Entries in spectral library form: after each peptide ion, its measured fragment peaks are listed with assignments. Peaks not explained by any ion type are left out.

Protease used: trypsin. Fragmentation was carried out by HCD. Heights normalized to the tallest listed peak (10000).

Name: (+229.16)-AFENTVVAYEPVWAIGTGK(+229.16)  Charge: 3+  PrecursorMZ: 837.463
[136.076:3423] "immonium Y", [159.092:3169] "immonium W", [169.133:1891] "internal PV-CO", [197.128:1519] "internal PV", [207.113:616] "internal AY-CO", [230.129:621] "internal WA-CO",
[230.170:2375] "cleaved tag", [235.108:652] "internal AY", [258.123:855] "internal WA", [293.112:967] "internal YE", [376.276:1302] "y(1)", [383.208:1918] "internal PVW",
[433.299:3608] "y(2)", [448.277:375] "b(2)", [454.246:2255] "internal PVWA", [463.223:372] "internal VAYE", [534.346:3228] "y(3)", [570.347:611] "y(9)-H2O²⁺",
[573.355:1826] "y(4)-H2O", [577.316:490] "b(3)", [579.343:748] "y(9)²⁺", [591.367:10000] "y(4)", [686.441:884] "y(5)-H2O", [691.360:1224] "b(4)",
[704.453:3665] "y(5)", [757.475:598] "y(6)-H2O", [774.399:1053] "b(5)-H2O", [775.488:2715] "y(6)", [792.408:3386] "b(5)", [891.477:5225] "b(6)",
[961.569:1885] "y(7)", [990.547:4539] "b(7)", [1060.643:473] "y(8)", [1061.583:5303] "b(8)", [1139.682:757] "y(9)-H2O", [1157.692:3171] "y(9)",
[1224.645:2146] "b(9)", [1353.690:4951] "b(10)", [1549.812:792] "b(12)"
Probability: 99%

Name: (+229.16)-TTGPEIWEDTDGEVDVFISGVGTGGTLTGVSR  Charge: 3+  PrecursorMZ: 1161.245
[120.080:1439] "immonium F", [159.091:1227] "immonium W", [175.119:895] "y(1)", [187.070:696] "internal GE", [230.169:1525] "cleaved tag", [262.148:1428] "y(2)",
[403.143:1164] "internal TDGE", [418.241:1120] "y(4)", [501.277:2439] "y(5)-H2O", [715.382:3551] "b(5)", [790.448:840] "y(8)", [828.464:10000] "b(6)",
[847.458:2233] "y(9)", [948.511:735] "y(10)", [987.518:2135] "y(11)-H2O", [1005.532:5763] "y(11)", [1014.546:3315] "b(7)", [1086.583:724] "y(12)-H2O",
[1143.593:5763] "b(8)", [1155.573:714] "precursor-NH3³⁺", [1230.643:2388] "y(14)-H2O", [1248.652:3503] "y(14)", [1258.608:2101] "b(9)", [1343.725:1451] "y(15)-H2O",
[1344.708:802] "y(15)-NH3", [1361.738:1037] "y(15)"
Probability: 90%

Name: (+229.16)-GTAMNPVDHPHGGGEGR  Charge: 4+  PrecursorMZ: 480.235
[104.053:3611] "immonium M", [110.071:1736] "immonium H", [175.118:340] "y(1)", [207.123:301] "internal HP-CO", [225.097:520] "internal DH-CO", [230.170:284] "cleaved tag",
[232.139:1065] "y(2)", [235.118:965] "internal HP", [246.089:510] "internal MN", [253.092:743] "internal DH", [312.154:638] "internal PVD", [335.155:1063] "y(7)²⁺",
[340.148:898] "y(10)³⁺", [352.160:298] "internal VDH", [360.243:398] "a(2)", [374.675:346] "y(8)-H2O²⁺", [383.682:1274] "y(8)²⁺", [388.238:1798] "b(2)",
[405.526:4214] "y(12)³⁺", [431.280:1459] "a(3)", [443.206:431] "y(9)-H2O²⁺", [443.540:823] "y(13)³⁺", [449.212:523] "internal PVDH", [452.212:955] "y(9)²⁺",
[459.275:9385] "b(3)", [475.223:289] "y(5)", [475.977:3936] "precursor-NH3⁴⁺", [476.228:3853] "precursor-NH3⁴⁺+i", [509.724:1975] "y(10)²⁺", [532.246:2025] "y(6)",
[559.257:1602] "y(11)²⁺", [562.320:974] "a(4)", [590.314:5430] "b(4)", [598.778:375] "y(12)-H2O²⁺", [607.784:10000] "y(12)²⁺", [664.806:1512] "y(13)²⁺",
[669.302:1052] "y(7)", [676.357:254] "a(5)", [704.356:3198] "b(5)", [766.356:3889] "y(8)", [903.409:418] "y(9)"
Probability: 90%